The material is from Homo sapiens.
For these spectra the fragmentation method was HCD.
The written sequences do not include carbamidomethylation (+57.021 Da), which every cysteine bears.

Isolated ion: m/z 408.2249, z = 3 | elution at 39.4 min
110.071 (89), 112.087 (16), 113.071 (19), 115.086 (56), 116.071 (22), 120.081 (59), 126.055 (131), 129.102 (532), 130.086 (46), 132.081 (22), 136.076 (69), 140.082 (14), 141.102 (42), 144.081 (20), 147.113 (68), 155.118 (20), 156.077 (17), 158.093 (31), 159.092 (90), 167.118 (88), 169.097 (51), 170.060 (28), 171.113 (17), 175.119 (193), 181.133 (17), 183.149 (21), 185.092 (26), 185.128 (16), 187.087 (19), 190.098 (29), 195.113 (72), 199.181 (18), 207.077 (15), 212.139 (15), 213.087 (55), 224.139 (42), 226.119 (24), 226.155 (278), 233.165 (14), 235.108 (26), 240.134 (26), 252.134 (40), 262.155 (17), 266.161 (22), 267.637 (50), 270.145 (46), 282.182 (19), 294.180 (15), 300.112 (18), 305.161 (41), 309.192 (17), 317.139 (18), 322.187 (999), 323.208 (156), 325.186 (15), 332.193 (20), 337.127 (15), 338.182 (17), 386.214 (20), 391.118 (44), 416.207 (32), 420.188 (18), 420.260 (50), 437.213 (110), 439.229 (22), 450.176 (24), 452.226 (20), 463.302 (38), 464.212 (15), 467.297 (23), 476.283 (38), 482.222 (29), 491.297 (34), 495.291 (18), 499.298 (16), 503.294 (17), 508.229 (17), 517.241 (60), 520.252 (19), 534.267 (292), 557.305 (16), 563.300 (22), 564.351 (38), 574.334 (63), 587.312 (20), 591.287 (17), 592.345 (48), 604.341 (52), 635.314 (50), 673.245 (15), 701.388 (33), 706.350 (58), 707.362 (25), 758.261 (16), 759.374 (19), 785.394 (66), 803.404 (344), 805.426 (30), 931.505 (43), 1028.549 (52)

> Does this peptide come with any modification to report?
No modification to report.

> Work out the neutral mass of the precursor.
1221.653 Da, the result of (m/z minus 1.00728) times 3.

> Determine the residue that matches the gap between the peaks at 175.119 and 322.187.
It works out to 147.068, which fits phenylalanine (F) (residue mass 147.068).

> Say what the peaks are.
[(112.09, "R-NH3 immonium"), (120.08, "F immonium"), (141.10, "int(PA-CO)"), (158.09, "y1-NH3"), (167.12, "a2"), (169.10, "int(PA)"), (175.12, "y1"), (185.09, "int(PD-CO)"), (195.11, "b2"), (213.09, "int(PD)"), (226.16, "int(PK)"), (252.13, "int(PAT-H2O)"), (267.64, "y4++"), (270.15, "int(PAT)"), (305.16, "y2-NH3"), (322.19, "y2"), (323.21, "int(PPK)"), (420.19, "y3-NH3"), (420.26, "b4"), (437.21, "y3"), (482.22, "int(PATPD)"), (491.30, "int(PPKPA)"), (495.29, "int(PKPAT)"), (499.30, "b5-H2O"), (517.24, "y4-NH3"), (534.27, "y4"), (563.30, "y10++"), (592.35, "int(PPKPAT)"), (635.31, "y5"), (706.35, "y6"), (785.39, "y7-H2O"), (803.40, "y7"), (931.51, "y8"), (1028.55, "y9")]

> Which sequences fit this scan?
PPPKPATPDFR - confident

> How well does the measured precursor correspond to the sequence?
The error is +1.8 ppm relative to the theoretical m/z of 408.2241.